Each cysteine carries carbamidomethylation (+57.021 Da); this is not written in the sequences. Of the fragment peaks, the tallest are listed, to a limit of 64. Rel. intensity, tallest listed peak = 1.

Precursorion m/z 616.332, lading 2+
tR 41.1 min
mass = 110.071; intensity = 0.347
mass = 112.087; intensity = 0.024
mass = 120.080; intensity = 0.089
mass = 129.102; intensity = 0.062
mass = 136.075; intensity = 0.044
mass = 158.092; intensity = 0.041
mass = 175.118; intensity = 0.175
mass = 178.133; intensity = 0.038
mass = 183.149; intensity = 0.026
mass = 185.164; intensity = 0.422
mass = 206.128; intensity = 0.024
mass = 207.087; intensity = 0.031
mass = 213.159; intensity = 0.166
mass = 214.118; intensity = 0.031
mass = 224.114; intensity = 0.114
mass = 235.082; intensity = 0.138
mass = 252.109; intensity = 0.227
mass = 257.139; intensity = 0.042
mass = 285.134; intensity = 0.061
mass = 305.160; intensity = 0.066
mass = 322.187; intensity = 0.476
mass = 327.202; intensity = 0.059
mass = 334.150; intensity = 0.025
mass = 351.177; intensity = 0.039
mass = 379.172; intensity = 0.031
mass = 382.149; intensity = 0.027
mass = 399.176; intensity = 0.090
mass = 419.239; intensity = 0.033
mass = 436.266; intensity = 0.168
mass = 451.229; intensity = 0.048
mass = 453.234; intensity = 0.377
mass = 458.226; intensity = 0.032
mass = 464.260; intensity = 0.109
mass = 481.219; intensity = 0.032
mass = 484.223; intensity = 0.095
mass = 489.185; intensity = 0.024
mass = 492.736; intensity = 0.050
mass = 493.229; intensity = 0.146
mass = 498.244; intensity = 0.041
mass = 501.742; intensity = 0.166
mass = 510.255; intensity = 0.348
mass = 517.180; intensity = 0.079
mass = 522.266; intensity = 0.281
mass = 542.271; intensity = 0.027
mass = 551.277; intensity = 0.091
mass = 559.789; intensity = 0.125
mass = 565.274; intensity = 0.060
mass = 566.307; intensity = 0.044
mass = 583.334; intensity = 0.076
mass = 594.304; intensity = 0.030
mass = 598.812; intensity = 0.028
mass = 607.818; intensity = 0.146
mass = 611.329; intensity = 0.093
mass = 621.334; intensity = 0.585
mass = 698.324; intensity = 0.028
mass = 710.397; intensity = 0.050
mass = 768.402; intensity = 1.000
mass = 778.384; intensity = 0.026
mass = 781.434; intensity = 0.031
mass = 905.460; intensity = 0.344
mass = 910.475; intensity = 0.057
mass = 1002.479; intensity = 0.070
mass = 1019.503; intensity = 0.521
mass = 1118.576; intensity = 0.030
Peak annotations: 175.12 (y1) | 322.19 (y2) | 451.23 (y3) | 522.27 (y4) | 621.33 (y5) | 768.40 (y6) | 905.46 (y7) | 453.23 (y7(2+)) | 1019.50 (y8) | 510.26 (y8(2+)) | 1118.58 (y9) | 559.79 (y9(2+)) | 213.16 (b2) | 327.20 (b3) | 464.26 (b4) | 611.33 (b5) | 710.40 (b6) | 781.43 (b7) | 910.48 (b8) | 158.09 (y1-17) | 305.16 (y2-17) | 1002.48 (y8-17) | 501.74 (y8-17(2+)) | 551.28 (y9-17(2+)) | 594.30 (b5-17) | 185.16 (a2) | 436.27 (a4) | 583.33 (a5) | 607.82 (precursor-17(2+)) | 214.12 (VN internal) | 224.11 (NH-28 internal) | 252.11 (NH internal) | 257.14 (HF-28 internal) | 285.13 (HF internal) | 351.18 (VNH internal) | 399.18 (NHF internal) | 498.24 (VNHF internal) | 110.07 (imm(H)) | 112.09 (imm(R-17)) | 120.08 (imm(F))
Peptide matches:
1. LVNHFVAEFR, 0.99
Precursor neutral mass: 1230.649 Da | Residues whose order the peaks leave open: none

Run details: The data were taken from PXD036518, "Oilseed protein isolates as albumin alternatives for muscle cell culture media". Experimental condition: organism: Brassica napus; material: rapeseed protein isolate; extract: alkaline extraction, acid precipitation, soluble at pH 7.2, ultrafiltration 3 kDa. Proteins were proteolysed with trypsin. Precursors were fragmented using HCD; instrument: Orbitrap Exploris 480.